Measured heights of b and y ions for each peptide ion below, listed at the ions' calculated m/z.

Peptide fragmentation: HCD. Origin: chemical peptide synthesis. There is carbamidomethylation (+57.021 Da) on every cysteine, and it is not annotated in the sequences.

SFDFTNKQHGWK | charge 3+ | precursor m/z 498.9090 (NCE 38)
147.1128	28.0 (y1),
235.1077	100.0 (b2),
333.1921	15.0 (y2),
350.1347	10.0 (b3),
390.2136	29.0 (y3),
392.2166	5.0 (y6++),
449.2381	8.0 (y7++),
499.7620	18.0 (y8++),
527.2725	26.0 (y4),
573.2961	11.0 (y9++),
630.8096	12.0 (y10++),
655.3311	10.0 (y5),
783.4260	11.0 (y6),
897.4689	12.0 (y7),
998.5167	10.0 (y8)

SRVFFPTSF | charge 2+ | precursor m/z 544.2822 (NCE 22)
166.0863	47.0 (y1),
244.1404	2.0 (b2),
253.1183	74.0 (y2),
319.1765	2.0 (b5++),
343.2088	2.0 (b3),
354.1660	3.0 (y3),
367.7029	12.0 (b6++),
418.2267	9.0 (b7++),
451.2187	57.0 (y4),
461.7427	9.0 (b8++),
490.2773	15.0 (b4),
598.2871	10.0 (y5),
637.3456	100.0 (b5),
734.3984	2.0 (b6),
835.4461	83.0 (b7),
922.4781	48.0 (b8)

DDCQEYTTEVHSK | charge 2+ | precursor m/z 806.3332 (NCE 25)
147.1128	6.0 (y1),
231.0612	11.0 (b2),
234.1448	32.0 (y2),
371.2037	60.0 (y3),
391.0918	37.0 (b3),
470.2722	30.0 (y4),
519.1504	23.0 (b4),
599.3148	19.0 (y5),
611.2910	6.0 (y10++),
648.1930	63.0 (b5),
691.3063	88.0 (y11++),
700.3624	39.0 (y6),
748.8198	21.0 (y12++),
801.4101	91.0 (y7),
811.2563	22.0 (b6),
912.3040	12.0 (b7),
964.4734	100.0 (y8),
1013.3517	3.0 (b8),
1093.5160	67.0 (y9),
1142.3943	5.0 (b9),
1221.5746	29.0 (y10),
1241.4626	9.0 (b10),
1378.5216	22.0 (b11),
1381.6052	2.0 (y11),
1465.5536	4.0 (b12)

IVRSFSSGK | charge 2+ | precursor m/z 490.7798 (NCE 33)
147.1128	97.0 (y1),
204.1343	74.0 (y2),
213.1598	8.0 (b2),
291.1663	39.0 (y3),
369.2609	16.0 (b3),
378.1983	17.0 (y4),
434.2378	20.0 (y8++),
456.2929	11.0 (b4),
603.3613	33.0 (b5),
612.2988	15.0 (y6),
690.3933	57.0 (b6),
768.3999	30.0 (y7),
777.4254	59.0 (b7),
834.4468	100.0 (b8),
867.4683	30.0 (y8)

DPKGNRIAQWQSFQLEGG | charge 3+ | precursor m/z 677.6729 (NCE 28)
133.0608	33.0 (y2),
213.0870	2.0 (b2),
262.1034	15.0 (y3),
341.1819	3.0 (b3),
375.1874	8.0 (y4),
490.7672	6.0 (b9++),
503.2460	4.0 (y5),
583.8069	13.0 (b10++),
647.8362	35.0 (b11++),
691.3522	60.0 (b12++),
764.8864	39.0 (b13++),
781.4315	4.0 (b7),
828.9157	100.0 (b14++),
852.4686	4.0 (b8),
885.4577	24.0 (b15++),
949.9790	8.0 (b16++),
980.5272	4.0 (b9),
1294.6650	3.0 (b11)

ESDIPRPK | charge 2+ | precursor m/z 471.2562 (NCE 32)
147.1128	3.0 (y1),
217.0819	2.0 (b2),
244.1656	4.0 (y2),
249.1634	3.0 (y4++),
305.7054	3.0 (y5++),
332.1089	10.0 (b3),
400.2667	3.0 (y3),
406.7349	2.0 (y7++),
497.3195	100.0 (y4),
610.4035	10.0 (y5),
725.4304	11.0 (y6),
795.3995	1.0 (b7),
812.4625	4.0 (y7)

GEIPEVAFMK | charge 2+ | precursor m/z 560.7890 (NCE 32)
147.1128	6.0 (y1),
187.0713	38.0 (b2),
278.1533	5.0 (y2),
300.1554	7.0 (b3),
397.2082	9.0 (b4),
411.2149	85.0 (y7++),
425.2217	10.0 (y3),
467.7570	4.0 (y8++),
496.2588	11.0 (y4),
595.3272	17.0 (y5),
724.3698	12.0 (y6),
821.4226	100.0 (y7),
934.5067	5.0 (y8)

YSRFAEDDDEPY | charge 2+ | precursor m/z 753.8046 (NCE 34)
182.0812	6.0 (y1),
279.1339	100.0 (y2),
407.2037	5.0 (b3),
554.2722	2.0 (b4),
625.3093	3.0 (b5),
754.3519	6.0 (b6),
869.3788	10.0 (b7),
984.4058	9.0 (b8),
1099.4327	40.0 (b9),
1228.4753	20.0 (b10)

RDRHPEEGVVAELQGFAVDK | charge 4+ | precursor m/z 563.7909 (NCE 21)
147.1128	2.0 (y1),
262.1397	4.0 (y2),
290.1605	1.0 (y5++),
361.2082	2.0 (y3),
382.7005	8.0 (y7++),
416.2144	5.0 (b11+++),
432.2453	4.0 (y4),
439.2425	8.0 (y8++),
459.2286	9.0 (b12+++),
496.9233	6.0 (b13+++),
538.7653	8.0 (b9++),
539.6095	2.0 (b14+++),
558.6166	7.0 (b15+++),
579.3137	5.0 (y5),
588.2994	23.0 (b10++),
623.8180	25.0 (b11++),
631.3185	1.0 (b17+++),
636.3351	39.0 (y6),
638.3508	4.0 (y12++),
688.3393	100.0 (b12++),
731.3828	1.0 (y14++),
744.8813	22.0 (b13++),
764.3937	20.0 (y7),
808.9106	2.0 (b14++),
837.4213	4.0 (b15++),
877.4778	4.0 (y8)

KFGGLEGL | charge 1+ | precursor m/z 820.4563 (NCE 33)
276.1707	7.0 (b2),
318.1660	16.0 (y3),
333.1921	9.0 (b3),
390.2136	12.0 (b4),
503.2976	61.0 (b5),
545.2930	23.0 (y6),
632.3402	100.0 (b6),
689.3617	29.0 (b7),
692.3614	34.0 (y7)

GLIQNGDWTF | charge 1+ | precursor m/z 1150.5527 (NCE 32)
166.0863	7.6 (y1),
171.1128	41.5 (b2),
267.1339	41.5 (y2),
284.1969	100.0 (b3),
412.2554	32.1 (b4),
453.2133	35.8 (y3),
526.2984	32.1 (b5),
568.2402	28.3 (y4),
583.3198	18.9 (b6),
625.2617	7.6 (y5),
698.3468	20.8 (b7),
739.3046	9.4 (y6),
884.4261	15.1 (b8),
985.4738	7.6 (b9)